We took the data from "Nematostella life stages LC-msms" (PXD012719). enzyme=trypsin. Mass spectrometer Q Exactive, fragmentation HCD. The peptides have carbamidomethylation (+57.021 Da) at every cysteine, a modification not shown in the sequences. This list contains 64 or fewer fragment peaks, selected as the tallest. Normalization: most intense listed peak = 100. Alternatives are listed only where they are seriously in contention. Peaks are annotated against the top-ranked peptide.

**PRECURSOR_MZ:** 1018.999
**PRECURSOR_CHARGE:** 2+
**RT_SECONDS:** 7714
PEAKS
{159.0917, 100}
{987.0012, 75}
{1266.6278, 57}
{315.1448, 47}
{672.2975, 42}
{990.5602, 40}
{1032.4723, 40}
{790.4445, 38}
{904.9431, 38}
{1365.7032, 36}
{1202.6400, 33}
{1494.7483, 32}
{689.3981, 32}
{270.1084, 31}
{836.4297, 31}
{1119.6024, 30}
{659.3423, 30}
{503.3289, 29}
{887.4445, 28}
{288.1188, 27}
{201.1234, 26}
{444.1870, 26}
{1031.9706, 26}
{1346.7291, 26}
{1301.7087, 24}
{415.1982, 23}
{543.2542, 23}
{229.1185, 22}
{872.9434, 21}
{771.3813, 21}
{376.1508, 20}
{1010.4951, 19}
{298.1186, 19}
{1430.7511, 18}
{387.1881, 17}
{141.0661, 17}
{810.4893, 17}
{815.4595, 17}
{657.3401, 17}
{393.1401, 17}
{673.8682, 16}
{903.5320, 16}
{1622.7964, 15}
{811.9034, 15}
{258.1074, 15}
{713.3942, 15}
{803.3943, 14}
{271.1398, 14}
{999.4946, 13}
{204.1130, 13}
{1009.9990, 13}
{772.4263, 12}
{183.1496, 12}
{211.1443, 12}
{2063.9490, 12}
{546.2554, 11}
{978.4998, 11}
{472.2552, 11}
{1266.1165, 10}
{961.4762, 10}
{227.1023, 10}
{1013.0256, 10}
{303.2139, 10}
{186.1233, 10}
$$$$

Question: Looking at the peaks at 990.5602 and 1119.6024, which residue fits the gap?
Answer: The spacing comes out at 129.0422. That corresponds to glutamate (E), residue mass 129.0426.

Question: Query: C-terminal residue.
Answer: K (lysine).

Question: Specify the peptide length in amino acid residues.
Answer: 17 residues long.

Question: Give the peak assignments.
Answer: 159.0917 [imm(W)], 987.0012 [p-CH4SO^2], 1266.6278 [y11], 315.1448 [internal-WQ], 672.2975 [b5], 990.5602 [y9], 790.4445 [y7], 904.9431 [y15^2], 1365.7032 [y12], 1202.6400 [y11-CH4SO], 1494.7483 [y13], 689.3981 [y6], 270.1084 [internal-TGE-H2O], 1119.6024 [y10], 503.3289 [y4], 288.1188 [internal-TGE], 201.1234 [a2], 444.1870 [internal-WQE], 1301.7087 [y12-CH4SO], 415.1982 [b3], 543.2542 [b4], 229.1185 [b2], 872.9434 [y15-CH4SO^2], 771.3813 [b6], 376.1508 [internal-EVM(+15.99)], 1010.4951 [p-NH3^2], 1430.7511 [y13-CH4SO], 387.1881 [internal-GESL], 903.5320 [y8], 1622.7964 [y14], 811.9034 [y14^2], 258.1074 [internal-QE], 803.3943 [y14-NH3^2], 1009.9990 [p-H2O^2], 772.4263 [y7-H2O], 961.4762 [y16^2], 303.2139 [y2]

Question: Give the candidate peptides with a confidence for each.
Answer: {"DIWQEVM(+15.99)ESLTGESLRK": "99%"}